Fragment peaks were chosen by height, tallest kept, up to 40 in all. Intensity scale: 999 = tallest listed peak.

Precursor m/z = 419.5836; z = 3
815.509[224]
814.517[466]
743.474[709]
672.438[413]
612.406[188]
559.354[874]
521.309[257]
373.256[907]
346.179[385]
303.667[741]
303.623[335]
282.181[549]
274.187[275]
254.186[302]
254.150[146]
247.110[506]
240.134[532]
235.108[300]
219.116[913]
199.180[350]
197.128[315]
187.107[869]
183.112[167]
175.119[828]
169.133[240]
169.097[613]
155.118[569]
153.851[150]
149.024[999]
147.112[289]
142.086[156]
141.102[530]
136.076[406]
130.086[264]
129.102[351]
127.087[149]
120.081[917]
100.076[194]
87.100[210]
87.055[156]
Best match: M[Oxidation]VVPAALK[Carboxymethyl]VVR (medium)
Observed mass: 1255.729 Da
Fragment matches:
219.116 a2
373.256 y3
559.354 y4
175.119 y1
743.474 y6
282.181 b3-CH4SO
240.134 internal-PAA
247.110 b2
814.517 y7
672.438 y5
346.179 b3
274.187 y2
521.309 b6-CH4SO
183.112 b2-CH4SO

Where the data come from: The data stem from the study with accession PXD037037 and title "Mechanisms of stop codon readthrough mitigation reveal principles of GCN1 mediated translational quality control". The study covers Caenorhabditis elegans and Homo sapiens. The digestion used trypsin. Instrument and fragmentation method: Q Exactive HF, HCD.